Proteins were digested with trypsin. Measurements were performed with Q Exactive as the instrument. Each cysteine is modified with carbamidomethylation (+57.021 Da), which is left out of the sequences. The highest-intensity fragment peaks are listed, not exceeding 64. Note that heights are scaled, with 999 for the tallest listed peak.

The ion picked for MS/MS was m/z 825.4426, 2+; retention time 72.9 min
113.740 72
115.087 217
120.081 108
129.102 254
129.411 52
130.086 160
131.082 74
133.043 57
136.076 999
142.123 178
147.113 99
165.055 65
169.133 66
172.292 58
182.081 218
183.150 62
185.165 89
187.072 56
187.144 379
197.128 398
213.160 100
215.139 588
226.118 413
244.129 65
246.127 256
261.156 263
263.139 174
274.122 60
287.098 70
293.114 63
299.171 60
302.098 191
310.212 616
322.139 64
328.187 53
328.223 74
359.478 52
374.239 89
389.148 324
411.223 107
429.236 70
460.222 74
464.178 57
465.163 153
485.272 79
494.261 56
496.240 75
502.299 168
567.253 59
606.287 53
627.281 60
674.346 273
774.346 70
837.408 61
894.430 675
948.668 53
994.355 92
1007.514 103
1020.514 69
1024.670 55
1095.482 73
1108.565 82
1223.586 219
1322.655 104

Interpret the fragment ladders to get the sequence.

Taking the precursor at m/z 825.4426 with its charge of 2+, we get a neutral mass of 1648.871 Da.

The y series is read from the C-terminus and starts from water plus a proton (19.018):
y1 147.113: +128.095 = K
y2 261.156: +114.043 = N
y3 374.239: +113.083 = L/I
y4 502.299: +128.060 = Q
y6 674.346: +172.047 = a gap that may be D + G (this step gives no order)
y7 837.408: +163.062 = Y
y8 894.430: +57.022 = G
y9 1007.514: +113.084 = L/I
y10 1108.565: +101.051 = T
y11 1223.586: +115.021 = D
y12 1322.655: +99.069 = V
Intact peptide (MH+) less the final y ion: 327.22 = a gap, not read here

b ladder (N-terminus first), start = proton (1.007):
b2 215.139: +214.132 = a gap that may be L/I + T (this step gives no order)
b3 328.223: +113.084 = L/I

What the steps support is [214.132]LVDTLGY[172.047]QLNK; they leave the rest open. L stands for leucine or isoleucine, which have the same mass.

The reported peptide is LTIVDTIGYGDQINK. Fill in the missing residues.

Gap 214.132 -> LT (214.132)
Gap 172.047 -> GD (172.048)
The whole peptide comes to 1648.867 Da, against 1648.871 measured.

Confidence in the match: 99%
Peak assignments: 129.102: y1-H2O, 130.086: y1-NH3, 136.076: imm(Y), 147.113: y1, 185.165: internal IV-CO, 187.144: a2, 197.128: b2-H2O, 213.160: internal IV, 215.139: b2, 244.129: y2-NH3, 261.156: y2, 310.212: b3-H2O, 328.187: internal IVD, 328.223: b3, 374.239: y3, 429.236: internal TIVD, 464.178: internal YGDQ, 485.272: y4-NH3, 502.299: y4, 674.346: y6, 837.408: y7, 894.430: y8, 1007.514: y9, 1108.565: y10, 1223.586: y11, 1322.655: y12